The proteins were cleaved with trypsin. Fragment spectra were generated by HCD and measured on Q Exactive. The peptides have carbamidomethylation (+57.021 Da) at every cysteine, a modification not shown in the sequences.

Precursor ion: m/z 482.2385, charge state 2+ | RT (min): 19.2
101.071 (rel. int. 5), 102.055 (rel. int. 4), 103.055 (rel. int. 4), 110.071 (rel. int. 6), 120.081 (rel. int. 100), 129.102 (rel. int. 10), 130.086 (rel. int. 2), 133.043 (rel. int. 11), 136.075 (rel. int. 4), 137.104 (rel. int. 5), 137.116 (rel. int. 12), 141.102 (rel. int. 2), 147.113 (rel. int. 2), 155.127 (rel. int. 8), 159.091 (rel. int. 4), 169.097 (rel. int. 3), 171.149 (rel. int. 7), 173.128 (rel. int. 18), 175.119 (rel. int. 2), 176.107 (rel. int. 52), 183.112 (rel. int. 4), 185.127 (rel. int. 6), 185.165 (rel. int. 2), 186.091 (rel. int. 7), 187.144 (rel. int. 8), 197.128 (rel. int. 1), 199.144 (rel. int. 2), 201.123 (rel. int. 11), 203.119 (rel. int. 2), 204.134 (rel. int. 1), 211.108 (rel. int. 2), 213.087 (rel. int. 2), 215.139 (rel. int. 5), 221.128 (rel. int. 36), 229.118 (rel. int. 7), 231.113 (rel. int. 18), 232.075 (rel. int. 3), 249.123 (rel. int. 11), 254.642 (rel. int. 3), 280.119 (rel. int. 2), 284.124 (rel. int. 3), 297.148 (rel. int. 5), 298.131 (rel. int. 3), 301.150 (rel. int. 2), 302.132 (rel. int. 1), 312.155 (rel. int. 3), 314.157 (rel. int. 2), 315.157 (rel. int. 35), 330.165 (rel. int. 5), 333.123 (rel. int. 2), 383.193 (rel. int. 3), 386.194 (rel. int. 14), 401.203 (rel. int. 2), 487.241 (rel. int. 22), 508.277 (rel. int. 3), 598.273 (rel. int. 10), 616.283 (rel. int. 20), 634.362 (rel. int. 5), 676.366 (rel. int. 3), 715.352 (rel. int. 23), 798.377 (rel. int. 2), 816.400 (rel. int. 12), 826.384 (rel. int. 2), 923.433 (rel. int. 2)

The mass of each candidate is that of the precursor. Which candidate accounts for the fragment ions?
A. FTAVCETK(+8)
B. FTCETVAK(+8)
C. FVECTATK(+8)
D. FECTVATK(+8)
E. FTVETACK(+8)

Candidate E.

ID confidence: secure
Peak assignments:
120.081 imm. F
221.128 a2
315.157 y2
715.352 y6
487.241 y4
616.283 y5
173.128 internal TV-CO
231.113 b2-H2O
386.194 y3
137.116 y1-H2O
816.400 y7
133.043 imm. C(cam)
249.123 b2
201.123 internal TV
598.273 y5-H2O
155.127 y1
229.118 internal VE
297.148 y2-H2O
330.165 internal TVE
102.055 imm. E
183.112 internal TV-H2O
232.075 internal AC
298.131 y2-NH3
284.124 internal ETA-H2O
312.155 internal TVE-H2O
333.123 internal TAC
401.203 internal VETA
211.108 internal VE-H2O
302.132 internal ETA